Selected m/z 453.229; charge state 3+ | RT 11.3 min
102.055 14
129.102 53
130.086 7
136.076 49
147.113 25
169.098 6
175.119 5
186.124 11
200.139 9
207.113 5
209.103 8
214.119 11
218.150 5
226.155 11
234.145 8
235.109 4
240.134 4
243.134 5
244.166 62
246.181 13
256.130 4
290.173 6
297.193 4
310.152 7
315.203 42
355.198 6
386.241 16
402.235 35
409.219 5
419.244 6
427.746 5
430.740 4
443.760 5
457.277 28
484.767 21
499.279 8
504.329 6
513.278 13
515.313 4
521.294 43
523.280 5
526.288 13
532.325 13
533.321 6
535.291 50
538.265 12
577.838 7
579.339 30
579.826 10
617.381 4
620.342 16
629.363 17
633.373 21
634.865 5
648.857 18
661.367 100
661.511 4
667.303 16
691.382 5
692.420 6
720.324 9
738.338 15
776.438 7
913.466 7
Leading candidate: AHTVEEAYAAPAK - 0.99
Monoisotopic mass: 1356.6674 Da
From protein: Type I restriction enzyme endonuclease subunit (Amuc_1913, B2UNL0)
Species: Akkermansia muciniphila
Neutral mass: 1356.665 Da
Peaks accounted for:
* 102.055 = imm(E)
* 129.102 = y_1-H2O
* 130.086 = y_1-NH3
* 136.076 = imm(Y)
* 147.113 = y_1
* 200.139 = y_2-H2O
* 209.103 = b_2
* 218.150 = y_2
* 240.134 = internal-AAP
* 297.193 = y_3-H2O
* 310.152 = b_3
* 315.203 = y_3
* 386.241 = y_4
* 409.219 = b_4
* 457.277 = y_5
* 538.265 = b_5
* 620.342 = y_6
* 667.303 = b_6
* 691.382 = y_7
* 720.324 = b_7-H2O
* 738.338 = b_7

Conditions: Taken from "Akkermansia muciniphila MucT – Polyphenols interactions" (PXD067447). The origin of the sample is Akkermansia muciniphila ATCC BAA-835. The protease here was trypsin. The instrument in this experiment was Orbitrap Exploris 480; ions were fragmented by HCD.